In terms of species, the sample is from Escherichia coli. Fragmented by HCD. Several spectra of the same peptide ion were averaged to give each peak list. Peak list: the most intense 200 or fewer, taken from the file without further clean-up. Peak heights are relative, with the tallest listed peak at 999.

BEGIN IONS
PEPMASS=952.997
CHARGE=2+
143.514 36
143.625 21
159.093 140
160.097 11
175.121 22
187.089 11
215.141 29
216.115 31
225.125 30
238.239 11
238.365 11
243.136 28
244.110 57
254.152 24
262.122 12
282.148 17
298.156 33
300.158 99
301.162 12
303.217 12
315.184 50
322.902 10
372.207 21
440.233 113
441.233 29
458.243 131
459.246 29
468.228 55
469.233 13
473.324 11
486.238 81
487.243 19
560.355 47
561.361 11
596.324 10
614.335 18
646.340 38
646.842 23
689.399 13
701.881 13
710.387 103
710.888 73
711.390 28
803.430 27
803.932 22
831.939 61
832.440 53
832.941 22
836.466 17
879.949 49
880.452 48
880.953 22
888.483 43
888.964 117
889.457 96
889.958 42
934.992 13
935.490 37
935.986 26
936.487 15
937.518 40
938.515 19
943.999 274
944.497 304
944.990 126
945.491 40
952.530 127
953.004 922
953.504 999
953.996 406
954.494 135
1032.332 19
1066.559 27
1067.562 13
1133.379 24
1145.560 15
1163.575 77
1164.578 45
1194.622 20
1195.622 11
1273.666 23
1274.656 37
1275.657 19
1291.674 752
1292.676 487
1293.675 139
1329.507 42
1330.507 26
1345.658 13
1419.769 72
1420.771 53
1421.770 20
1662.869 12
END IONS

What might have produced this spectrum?
1) ELGWKPQETFESGIRK, firm

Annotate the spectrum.
159.093,imm. W
160.097,imm. W isotope
215.141,a2
216.115,GW-CO internal
225.125,b2-H2O
243.136,b2
244.110,GW internal
282.148,b3-H2O
300.158,b3
301.162,b3 isotope
303.217,y2
315.184,WK internal
372.207,GWK internal
458.243,a4
459.246,a4 isotope
468.228,b4-H2O
469.233,b4-H2O isotope
473.324,y4
486.238,b4
487.243,b4 isotope
560.355,y5
561.361,y5 isotope
596.324,b5-H2O
614.335,b5
646.340,y11 2+
646.842,y11 2+ isotope
689.399,y6
701.881,y12-NH3 2+
710.387,y12 2+
710.888,y12 2+ isotope
711.390,y12 2+ 2nd isotope
803.430,y13 2+
803.932,y13 2+ isotope
831.939,y14 2+
832.440,y14 2+ isotope
832.941,y14 2+ 2nd isotope
836.466,y7
879.949,b15 2+
880.452,b15 2+ isotope
880.953,b15 2+ 2nd isotope
888.483,y15 2+
937.518,y8
938.515,y8 isotope
943.999,precursor-H2O 2+
944.497,precursor-H2O 2+ isotope
944.990,precursor-H2O 2+ 2nd isotope
945.491,precursor-H2O 2+ 3rd isotope
953.004,precursor 2+
953.504,precursor 2+ isotope
953.996,precursor 2+ 2nd isotope
954.494,precursor 2+ 3rd isotope
1066.559,y9
1067.562,y9 isotope
1194.622,y10
1195.622,y10 isotope
1273.666,y11-H2O
1274.656,y11-NH3
1275.657,y11-NH3 isotope
1291.674,y11
1292.676,y11 isotope
1293.675,y11 2nd isotope
1345.658,b11
1419.769,y12
1420.771,y12 isotope
1421.770,y12 2nd isotope
1662.869,y14

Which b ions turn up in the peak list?
b2, b3, b4, b5, b11 and b15.

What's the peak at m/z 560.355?
Assignment for m/z 560.355: y5, i.e. the last 5 residues (SGIRK), charge 1+.